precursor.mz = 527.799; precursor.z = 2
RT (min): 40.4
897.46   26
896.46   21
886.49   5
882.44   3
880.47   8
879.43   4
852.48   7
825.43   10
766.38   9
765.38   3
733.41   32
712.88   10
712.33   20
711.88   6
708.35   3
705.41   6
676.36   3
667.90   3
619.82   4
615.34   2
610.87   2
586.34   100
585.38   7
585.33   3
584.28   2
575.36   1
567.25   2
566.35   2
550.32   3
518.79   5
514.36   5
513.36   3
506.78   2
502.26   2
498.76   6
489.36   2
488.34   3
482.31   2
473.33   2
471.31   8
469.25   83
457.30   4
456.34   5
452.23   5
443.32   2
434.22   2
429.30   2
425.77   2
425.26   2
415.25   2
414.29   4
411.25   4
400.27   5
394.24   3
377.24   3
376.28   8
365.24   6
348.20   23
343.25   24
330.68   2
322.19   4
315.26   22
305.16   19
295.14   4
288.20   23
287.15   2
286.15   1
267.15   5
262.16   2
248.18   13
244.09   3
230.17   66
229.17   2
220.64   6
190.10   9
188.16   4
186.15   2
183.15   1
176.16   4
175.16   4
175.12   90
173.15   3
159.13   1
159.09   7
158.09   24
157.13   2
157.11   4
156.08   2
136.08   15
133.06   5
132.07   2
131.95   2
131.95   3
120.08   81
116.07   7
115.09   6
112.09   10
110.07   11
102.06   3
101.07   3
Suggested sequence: (+229.16)-IGADFFR [secure]
Intensity explained: 63%; Bond coverage: 6 of 6; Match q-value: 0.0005; Protein match: Elongation factor G (fusA, A0A6P1ZH09); Residues: 140-146; Protein's organism: Oceanidesulfovibrio marinus; Order not fixed by the main ion series: none
Peak annotations: 112.09 [R-NH3 immonium] | 120.08 [F immonium] | 157.11 [y1-H2O] | 158.09 [y1-NH3] | 175.12 [y1] | 230.17 [intact tag] | 244.09 [internal GAD] | 267.15 [internal FF-CO] | 295.14 [internal FF] | 305.16 [y2-NH3] | 315.26 [a1] | 322.19 [y2] | 343.25 [b1] | 400.27 [b2] | 443.32 [a3] | 452.23 [y3-NH3] | 469.25 [y3] | 471.31 [b3] | 518.79 [precursor-H2O++] | 567.25 [y4-NH3] | 584.28 [y4] | 586.34 [b4] | 705.41 [a5] | 712.33 [y6] | 733.41 [b5] | 852.48 [a6] | 880.47 [b6]

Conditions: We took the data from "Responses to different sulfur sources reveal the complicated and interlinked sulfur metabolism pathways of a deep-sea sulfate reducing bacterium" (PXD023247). The material is from Oceanidesulfovibrio marinus. The digesting enzyme was trypsin. Fragmentation: HCD; instrument: Q Exactive Plus.